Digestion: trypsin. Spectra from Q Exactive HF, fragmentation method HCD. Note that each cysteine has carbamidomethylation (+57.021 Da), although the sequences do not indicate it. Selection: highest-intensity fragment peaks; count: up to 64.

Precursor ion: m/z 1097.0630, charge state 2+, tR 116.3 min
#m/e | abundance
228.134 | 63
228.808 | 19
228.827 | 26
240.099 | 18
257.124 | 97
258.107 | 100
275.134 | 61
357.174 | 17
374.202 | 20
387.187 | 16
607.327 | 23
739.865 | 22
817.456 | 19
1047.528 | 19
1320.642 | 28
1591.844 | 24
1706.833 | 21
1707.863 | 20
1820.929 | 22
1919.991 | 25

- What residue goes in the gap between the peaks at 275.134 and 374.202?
  The residue mass of valine (V) is 99.068, which matches the gap of 99.068.

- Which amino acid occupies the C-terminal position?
  That is glutamine (Q).

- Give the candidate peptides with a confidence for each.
  LQVEHPITECITGIDIVQQ
ID confidence: confident

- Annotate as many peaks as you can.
  int(QV) (228.13), y2-H2O (257.12), y2-NH3 (258.11), y2 (275.13), y3-NH3 (357.17), y3 (374.20), int(TGID) (387.19), b5 (607.33), b13++ (739.87), b7 (817.46), b9 (1047.53), b11 (1320.64), b14 (1591.84), b15 (1706.83)